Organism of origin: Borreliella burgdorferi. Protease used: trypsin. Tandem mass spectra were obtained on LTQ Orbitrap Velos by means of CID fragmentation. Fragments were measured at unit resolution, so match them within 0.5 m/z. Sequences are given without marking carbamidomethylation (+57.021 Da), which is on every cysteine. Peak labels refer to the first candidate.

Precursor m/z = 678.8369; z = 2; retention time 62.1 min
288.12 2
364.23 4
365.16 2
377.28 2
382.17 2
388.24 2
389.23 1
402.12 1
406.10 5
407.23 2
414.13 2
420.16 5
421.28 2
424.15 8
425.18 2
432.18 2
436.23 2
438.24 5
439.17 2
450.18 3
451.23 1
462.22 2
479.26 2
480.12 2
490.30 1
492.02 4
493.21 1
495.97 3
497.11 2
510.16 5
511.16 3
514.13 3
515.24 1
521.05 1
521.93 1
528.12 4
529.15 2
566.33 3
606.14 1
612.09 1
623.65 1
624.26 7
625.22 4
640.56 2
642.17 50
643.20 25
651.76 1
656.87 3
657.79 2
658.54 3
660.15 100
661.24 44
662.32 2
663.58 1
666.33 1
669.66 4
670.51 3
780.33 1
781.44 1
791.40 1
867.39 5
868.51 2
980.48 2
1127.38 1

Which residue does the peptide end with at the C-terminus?
K (lysine).

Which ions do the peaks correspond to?
b6-H2O 660.15, b6-H2O+i 661.24, y9 867.39, y6 566.33, y9+i 868.51

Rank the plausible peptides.
NDFISTLSSASSK (highly likely)

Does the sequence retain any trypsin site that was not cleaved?
No, none.